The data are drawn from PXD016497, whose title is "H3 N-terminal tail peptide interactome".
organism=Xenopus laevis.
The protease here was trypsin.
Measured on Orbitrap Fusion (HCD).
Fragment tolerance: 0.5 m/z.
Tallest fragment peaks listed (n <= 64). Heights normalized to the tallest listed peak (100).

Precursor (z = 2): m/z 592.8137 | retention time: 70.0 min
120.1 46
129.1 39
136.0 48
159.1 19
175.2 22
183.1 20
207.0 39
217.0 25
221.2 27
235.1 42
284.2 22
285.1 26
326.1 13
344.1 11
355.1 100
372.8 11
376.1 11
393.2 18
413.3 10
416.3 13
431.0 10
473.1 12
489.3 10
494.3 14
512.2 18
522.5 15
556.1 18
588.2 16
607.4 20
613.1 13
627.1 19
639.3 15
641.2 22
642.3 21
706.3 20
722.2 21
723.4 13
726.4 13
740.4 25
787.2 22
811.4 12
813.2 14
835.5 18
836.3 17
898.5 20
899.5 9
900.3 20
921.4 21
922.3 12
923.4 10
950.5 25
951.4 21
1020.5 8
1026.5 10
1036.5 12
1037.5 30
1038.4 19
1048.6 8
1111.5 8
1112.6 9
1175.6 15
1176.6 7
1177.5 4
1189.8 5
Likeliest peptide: FSDEVLTVFK [very high]
Molecular formula: C56H85N11O17 | Calculated monoisotopic mass: 1183.6125 Da | Precursor error: +0.3 ppm | Matched intensity: 24% | Cleavages seen: 7 of 9 | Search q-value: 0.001 | Observed mass: 1183.613 Da | Residues the ladder does not order: V8-K10
Matched peaks: y1-H2O = 129.1 | a2 = 207.0 | b2-H2O = 217.0 | b2 = 235.1 | y3 = 393.2 | y4 = 494.3 | y5 = 607.4 | y6 = 706.3 | y7 = 835.5 | y8 = 950.5 | b9-H2O or y9-NH3 = 1020.5 | y9 = 1037.5